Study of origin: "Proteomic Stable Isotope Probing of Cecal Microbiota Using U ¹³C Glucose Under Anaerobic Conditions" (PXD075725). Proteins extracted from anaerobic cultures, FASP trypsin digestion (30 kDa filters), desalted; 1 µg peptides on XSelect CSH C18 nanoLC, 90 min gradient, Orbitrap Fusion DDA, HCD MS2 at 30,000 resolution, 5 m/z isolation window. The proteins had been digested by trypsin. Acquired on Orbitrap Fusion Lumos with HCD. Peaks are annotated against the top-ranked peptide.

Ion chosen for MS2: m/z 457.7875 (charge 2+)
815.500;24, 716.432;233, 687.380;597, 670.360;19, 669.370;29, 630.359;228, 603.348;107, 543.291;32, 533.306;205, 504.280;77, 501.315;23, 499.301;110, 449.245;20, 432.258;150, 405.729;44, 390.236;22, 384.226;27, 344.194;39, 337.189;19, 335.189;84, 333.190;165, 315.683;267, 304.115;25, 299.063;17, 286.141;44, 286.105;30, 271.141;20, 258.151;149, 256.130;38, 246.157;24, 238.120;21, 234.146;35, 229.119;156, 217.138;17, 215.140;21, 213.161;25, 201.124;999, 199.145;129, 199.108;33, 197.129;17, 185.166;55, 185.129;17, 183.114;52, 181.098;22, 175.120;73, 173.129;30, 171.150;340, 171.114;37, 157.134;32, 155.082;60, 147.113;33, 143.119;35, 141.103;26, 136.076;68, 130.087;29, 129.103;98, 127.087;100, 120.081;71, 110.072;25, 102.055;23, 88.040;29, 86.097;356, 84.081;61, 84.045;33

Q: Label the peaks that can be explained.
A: y1 (147.113), y2 (234.146), y4 (390.236), y5 (504.280), y6 (603.348), y7 (716.432), y8 (815.500), b2 (199.145), y1-H2O (129.103), y1-NH3 (130.087), a2 (171.150), internal-VNG (271.141), internal-IVNG (384.226), imm(K-NH3) (84.081), imm(L/I) (86.097)

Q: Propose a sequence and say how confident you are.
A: VVIVNGVSK (prob. 99%)
Apparently also in the isolation window: DLGPTVSAR (2+), giving y1 (175.120), b2 (229.119), y2 (246.157), b3 (286.141), y3 (333.190), y4 (432.258), y5 (533.306), y6 (630.359), y7 (687.380)